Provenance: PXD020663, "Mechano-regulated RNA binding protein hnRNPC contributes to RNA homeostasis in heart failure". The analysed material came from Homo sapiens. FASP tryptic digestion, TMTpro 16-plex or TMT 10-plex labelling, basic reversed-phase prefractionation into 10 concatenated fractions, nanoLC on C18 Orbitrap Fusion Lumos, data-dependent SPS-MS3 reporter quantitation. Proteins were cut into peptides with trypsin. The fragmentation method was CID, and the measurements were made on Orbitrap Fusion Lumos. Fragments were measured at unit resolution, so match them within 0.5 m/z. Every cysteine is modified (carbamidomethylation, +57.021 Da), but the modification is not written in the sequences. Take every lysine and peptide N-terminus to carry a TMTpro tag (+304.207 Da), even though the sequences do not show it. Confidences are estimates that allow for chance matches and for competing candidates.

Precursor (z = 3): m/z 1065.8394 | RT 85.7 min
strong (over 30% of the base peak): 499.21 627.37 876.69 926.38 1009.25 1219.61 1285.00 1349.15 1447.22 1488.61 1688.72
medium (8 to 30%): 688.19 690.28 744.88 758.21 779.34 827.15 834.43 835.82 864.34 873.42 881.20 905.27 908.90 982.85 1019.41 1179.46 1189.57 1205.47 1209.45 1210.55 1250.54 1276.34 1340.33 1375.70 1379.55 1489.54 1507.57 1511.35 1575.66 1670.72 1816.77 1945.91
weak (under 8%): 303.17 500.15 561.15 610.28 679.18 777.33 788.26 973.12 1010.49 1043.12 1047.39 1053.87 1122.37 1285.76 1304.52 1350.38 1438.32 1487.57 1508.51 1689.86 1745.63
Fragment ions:
y(3) 303.17
y(5) 499.21
y(6) 627.37
y(7) 758.21
y(8) 905.27
y(9) 1019.41
y(10) 1179.46
y(11) 1250.54
y(12) 1379.55
y(14) 1507.57
b(4) 561.15
b(5) 690.28
b(6) 777.33
b(7) 834.43
b(10) 1189.57
b(11) 1304.52
b(13) 1488.61
b(13) 2+ 744.88
b(14) 1575.66
b(14) 2+ 788.26
b(15) 1688.72
b(16) 1745.63
b(16) 2+ 873.42
b(17) 1816.77
b(17) 2+ 908.90
b(18) 1945.91
b(19) 2+ 1009.25
b(22) 2+ 1219.61
b(23) 2+ 1285.00
b(24) 2+ 1349.15
b(26) 2+ 1447.22
b(28) 2+ 1511.35
y(6)-NH3 610.28
b(14)-H2O 2+ 779.34
b(15)-H2O 1670.72
b(15)-H2O 2+ 835.82
b(16)-H2O 2+ 864.34
b(26)-H2O 2+ 1438.32
y(5) iso1 500.15
b(13) iso1 1489.54
y(14) iso1 1508.51
b(15) iso1 1689.86
Peptide: AGGAESGPEEDALSLGAEACNFMQPVGAR 99%
Chemical formula: C127[13C]7H212N36[15N]2O48S2
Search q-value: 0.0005
Source protein: Synaptopodin 2-like protein (SYNPO2L, Q9H987)
Residues: 665-693
Neutral mass: 3194.496 Da